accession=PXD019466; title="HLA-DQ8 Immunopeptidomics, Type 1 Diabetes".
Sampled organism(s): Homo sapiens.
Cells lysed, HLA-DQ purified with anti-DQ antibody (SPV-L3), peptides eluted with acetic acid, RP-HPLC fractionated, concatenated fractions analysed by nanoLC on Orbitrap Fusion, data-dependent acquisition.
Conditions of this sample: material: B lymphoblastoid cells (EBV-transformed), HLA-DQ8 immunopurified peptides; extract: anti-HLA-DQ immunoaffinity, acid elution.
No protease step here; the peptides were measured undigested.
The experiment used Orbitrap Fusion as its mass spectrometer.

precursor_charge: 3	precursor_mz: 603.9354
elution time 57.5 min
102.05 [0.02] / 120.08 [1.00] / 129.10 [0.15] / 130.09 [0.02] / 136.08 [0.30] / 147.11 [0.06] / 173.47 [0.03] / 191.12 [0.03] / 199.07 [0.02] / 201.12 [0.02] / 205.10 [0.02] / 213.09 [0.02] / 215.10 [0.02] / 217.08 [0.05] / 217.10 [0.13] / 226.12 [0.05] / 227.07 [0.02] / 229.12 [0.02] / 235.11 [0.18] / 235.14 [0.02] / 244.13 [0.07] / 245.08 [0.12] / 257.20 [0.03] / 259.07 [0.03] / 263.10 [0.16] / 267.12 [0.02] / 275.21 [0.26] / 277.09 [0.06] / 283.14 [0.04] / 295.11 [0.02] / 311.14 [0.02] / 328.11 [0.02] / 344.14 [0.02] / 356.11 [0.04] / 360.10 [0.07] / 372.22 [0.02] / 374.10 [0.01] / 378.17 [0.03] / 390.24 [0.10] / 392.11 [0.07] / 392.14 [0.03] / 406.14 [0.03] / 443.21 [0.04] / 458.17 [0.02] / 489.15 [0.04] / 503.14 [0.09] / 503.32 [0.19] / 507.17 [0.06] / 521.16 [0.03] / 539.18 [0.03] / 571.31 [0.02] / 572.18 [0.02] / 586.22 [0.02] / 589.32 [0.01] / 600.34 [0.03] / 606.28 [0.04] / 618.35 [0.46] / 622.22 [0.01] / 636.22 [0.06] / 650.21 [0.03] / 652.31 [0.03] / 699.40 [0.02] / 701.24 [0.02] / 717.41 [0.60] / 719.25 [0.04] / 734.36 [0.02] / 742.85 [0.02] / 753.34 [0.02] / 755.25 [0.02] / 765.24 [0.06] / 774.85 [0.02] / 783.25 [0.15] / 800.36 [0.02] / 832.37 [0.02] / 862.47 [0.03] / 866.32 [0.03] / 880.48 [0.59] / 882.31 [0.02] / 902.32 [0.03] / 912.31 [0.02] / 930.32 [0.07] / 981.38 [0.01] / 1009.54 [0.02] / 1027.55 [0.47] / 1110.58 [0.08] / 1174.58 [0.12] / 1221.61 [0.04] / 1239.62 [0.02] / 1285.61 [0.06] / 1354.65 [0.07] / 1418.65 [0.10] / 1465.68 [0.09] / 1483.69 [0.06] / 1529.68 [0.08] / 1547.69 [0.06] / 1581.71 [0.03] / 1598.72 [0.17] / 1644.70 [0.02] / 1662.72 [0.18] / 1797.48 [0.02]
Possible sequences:
  FDEDEM[Oxidation]FYVDLDKK 99%
Modifications: oxidation on M6; Formula: C81H116N16O29S; Monoisotopic mass: 1808.7815 Da; Precursor mass error: +1.6 ppm; Cleavages seen: 13 of 13; Protein: HLA class II histocompatibility antigen, DP alpha 1 chain (HLA-DPA1, P20036); Precursor neutral mass: 1808.784 Da; Order taken from the database: none
What each peak is:
* 120.08 = imm(F)
* 717.41 = y6
* 880.48 = y7
* 1027.55 = y8
* 618.35 = y5
* 136.08 = imm(Y)
* 275.21 = y2
* 503.32 = y4
* 235.11 = a2
* 1662.72 = y13
* 1598.72 = y13-CH4SO
* 263.10 = b2
* 783.25 = b6
* 129.10 = y1-H2O
* 245.08 = internal DE
* 1174.58 = y9
* 1418.65 = y11
* 390.24 = y3
* 1110.58 = y9-CH4SO
* 1529.68 = y12-H2O
* 1354.65 = y11-CH4SO
* 930.32 = b7
* 392.11 = internal DEM[Oxidation]
* 244.13 = internal DK
* 360.10 = internal DED
* 1547.69 = y12
* 507.17 = b4
* 277.09 = internal EM[Oxidation]
* 1285.61 = y10-H2O
* 147.11 = y1
* 1483.69 = y12-CH4SO
* 765.24 = b6-H2O
* 217.08 = internal DE-CO
* 719.25 = b6-CH4SO
* 489.15 = internal DEDE
* 283.14 = internal FY-CO
* 443.21 = internal VDLD
* 862.47 = y7-H2O
* 600.34 = y5-H2O
* 902.32 = a7
* 259.07 = internal EM[Oxidation]-H2O
* 866.32 = b7-CH4SO
* 378.17 = internal YVD
* 521.16 = internal EDEM[Oxidation]
* 257.20 = y2-H2O
* 392.14 = b3
* 539.18 = internal DEM[Oxidation]F
* 652.31 = y10++
* 130.09 = y1-NH3
* 227.07 = internal DE-H2O
* 311.14 = internal FY
* 699.40 = y6-H2O
* 344.14 = internal DLD
* 295.11 = internal M[Oxidation]F
* 1009.54 = y8-H2O
* 267.12 = internal M[Oxidation]F-CO
* 912.31 = b7-H2O
* 102.05 = imm(E)
* 755.25 = a6
* 201.12 = internal DL-CO
* 372.22 = y3-H2O
* 1644.70 = y13-H2O
* 229.12 = internal DL
* 1239.62 = y10-CH4SO
* 458.17 = internal M[Oxidation]FY
* 215.10 = internal VD
* 374.10 = internal DEM[Oxidation]-H2O